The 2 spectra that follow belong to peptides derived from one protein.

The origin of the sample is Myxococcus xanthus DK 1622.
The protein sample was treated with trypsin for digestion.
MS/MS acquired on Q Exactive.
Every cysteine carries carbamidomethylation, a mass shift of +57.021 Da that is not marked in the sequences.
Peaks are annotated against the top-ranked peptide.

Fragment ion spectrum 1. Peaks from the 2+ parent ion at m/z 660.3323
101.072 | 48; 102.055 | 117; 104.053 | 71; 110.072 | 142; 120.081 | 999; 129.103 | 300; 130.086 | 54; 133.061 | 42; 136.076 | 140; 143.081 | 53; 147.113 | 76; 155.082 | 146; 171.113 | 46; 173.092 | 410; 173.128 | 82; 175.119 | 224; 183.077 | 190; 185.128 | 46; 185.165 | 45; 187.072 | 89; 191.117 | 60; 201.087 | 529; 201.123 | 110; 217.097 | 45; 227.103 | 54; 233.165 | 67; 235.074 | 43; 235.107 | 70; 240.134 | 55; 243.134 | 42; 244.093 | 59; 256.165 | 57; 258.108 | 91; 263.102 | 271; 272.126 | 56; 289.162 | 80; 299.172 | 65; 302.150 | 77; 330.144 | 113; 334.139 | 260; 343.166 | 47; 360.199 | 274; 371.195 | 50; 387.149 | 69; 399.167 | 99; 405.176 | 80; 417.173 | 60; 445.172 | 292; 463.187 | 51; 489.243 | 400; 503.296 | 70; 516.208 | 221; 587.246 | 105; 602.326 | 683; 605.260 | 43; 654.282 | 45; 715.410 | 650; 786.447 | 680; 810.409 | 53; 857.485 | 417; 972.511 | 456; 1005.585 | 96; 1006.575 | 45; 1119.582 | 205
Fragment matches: 175.119 is y1 | 289.162 is y2 | 360.199 is y3 | 489.243 is y4 | 602.326 is y5 | 715.410 is y6 | 786.447 is y7 | 857.485 is y8 | 972.511 is y9 | 1119.582 is y10 | 201.087 is b2 | 463.187 is b4 | 605.260 is b6 | 183.077 is b2-H2O | 330.144 is b3-H2O | 445.172 is b4-H2O | 516.208 is b5-H2O | 587.246 is b6-H2O | 102.055 is a1 | 173.092 is a2 | 143.081 is internal-AA | 185.128 is internal-AL | 187.072 is internal-DA | 235.107 is internal-FD-CO | 243.134 is internal-LE | 256.165 is internal-AAL | 258.108 is internal-DAA | 263.102 is internal-FD | 334.139 is internal-AFD | 371.195 is internal-DAAL | 405.176 is internal-AFDA | 120.081 is imm. F
Proposed sequence: EAFDAALLEANR (prob. 0.99)

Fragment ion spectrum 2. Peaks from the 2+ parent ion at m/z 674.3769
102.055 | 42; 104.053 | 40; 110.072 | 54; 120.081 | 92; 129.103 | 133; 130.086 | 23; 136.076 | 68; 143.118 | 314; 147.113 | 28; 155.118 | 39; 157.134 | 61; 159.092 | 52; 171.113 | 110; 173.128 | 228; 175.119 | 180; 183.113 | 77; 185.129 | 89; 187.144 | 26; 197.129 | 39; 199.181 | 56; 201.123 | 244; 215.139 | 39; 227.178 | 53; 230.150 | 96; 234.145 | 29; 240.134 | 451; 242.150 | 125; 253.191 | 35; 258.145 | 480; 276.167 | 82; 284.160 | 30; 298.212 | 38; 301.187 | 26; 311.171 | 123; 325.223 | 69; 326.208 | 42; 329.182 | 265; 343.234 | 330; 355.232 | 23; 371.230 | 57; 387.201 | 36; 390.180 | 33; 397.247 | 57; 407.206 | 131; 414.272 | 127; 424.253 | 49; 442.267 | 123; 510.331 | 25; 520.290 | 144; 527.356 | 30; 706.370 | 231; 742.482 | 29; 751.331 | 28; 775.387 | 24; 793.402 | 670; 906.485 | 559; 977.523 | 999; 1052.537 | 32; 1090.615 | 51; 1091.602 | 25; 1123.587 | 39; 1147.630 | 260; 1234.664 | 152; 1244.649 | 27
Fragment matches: 175.119 is y1 | 276.167 is y2 | 407.206 is y3 | 520.290 is y4 | 706.370 is y5 | 793.402 is y6 | 906.485 is y7 | 977.523 is y8 | 1090.615 is y9 | 1147.630 is y10 | 1234.664 is y11 | 201.123 is b2 | 258.145 is b3 | 371.230 is b4 | 442.267 is b5 | 390.180 is y3-NH3 | 775.387 is y6-H2O | 183.113 is b2-H2O | 240.134 is b3-H2O | 424.253 is b5-H2O | 173.128 is a2 | 230.150 is a3 | 343.234 is a4 | 414.272 is a5 | 143.118 is internal-GI-CO | 157.134 is internal-IA-CO | 171.113 is internal-GI | 185.129 is internal-IA | 242.150 is internal-GIA | 298.212 is internal-IAL | 329.182 is internal-SGIA | 355.232 is internal-GIAL | 387.201 is internal-LSW | 104.053 is imm. M | 159.092 is imm. W
Proposed sequence: LSGIALSWLMTR (prob. 0.99)

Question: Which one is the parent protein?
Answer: Uncharacterized protein (MXAN_1592, Q1DBX9).

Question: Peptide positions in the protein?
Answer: LSGIALSWLMTR (22-33), EAFDAALLEANR (299-310).

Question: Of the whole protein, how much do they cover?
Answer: Out of 347 residues, 24; that is 7%.